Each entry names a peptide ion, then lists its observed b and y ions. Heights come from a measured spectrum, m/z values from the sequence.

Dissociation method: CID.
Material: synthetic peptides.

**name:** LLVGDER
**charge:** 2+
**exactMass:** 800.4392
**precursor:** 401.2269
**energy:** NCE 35
227.175 <43>[b2] 288.143 <5>[y5++] 304.162 <8>[y2] 326.244 <9>[b3] 383.265 <1>[b4] 419.188 <1>[y3] 476.210 <23>[y4] 498.292 <5>[b5] 575.278 <100>[y5] 688.362 <3>[y6]

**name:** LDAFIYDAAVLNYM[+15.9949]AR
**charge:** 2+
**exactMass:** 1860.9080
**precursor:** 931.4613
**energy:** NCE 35
300.155 <1>[b3] 393.191 <7>[y3] 447.224 <8>[b4] 556.255 <17>[y4] 560.308 <9>[b5] 670.298 <76>[y5] 723.371 <6>[b6] 781.887 <2>[y13++] 783.382 <100>[y6] 817.406 <3>[y14++]
838.398 <8>[b7] 882.450 <53>[y7] 909.435 <17>[b8] 953.487 <34>[y8] 980.472 <28>[b9] 1024.524 <17>[y9] 1079.541 <53>[b10] 1139.551 <25>[y10] 1192.625 <37>[b11] 1302.615 <55>[y11]
1306.668 <11>[b12] 1415.699 <11>[y12] 1469.731 <8>[b13] 1616.766 <4>[b14] 1687.804 <3>[b15]

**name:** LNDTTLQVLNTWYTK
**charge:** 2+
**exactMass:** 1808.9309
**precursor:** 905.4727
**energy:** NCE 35
343.161 <3>[b3] 411.224 <21>[y3] 444.209 <5>[b4] 545.257 <5>[b5] 597.303 <30>[y4] 658.341 <15>[b6] 698.351 <30>[y5] 734.396 <3>[y12++] 786.399 <15>[b7] 791.909 <2>[y13++]
812.394 <80>[y6] 848.931 <2>[y14++] 885.468 <32>[b8] 925.478 <100>[y7] 998.552 <25>[b9] 1024.546 <71>[y8] 1112.595 <13>[b10] 1152.605 <85>[y9] 1213.642 <18>[b11] 1265.689 <40>[y10]
1366.737 <21>[y11] 1399.722 <15>[b12] 1467.784 <9>[y12] 1562.785 <11>[b13] 1582.811 <9>[y13] 1663.833 <6>[b14]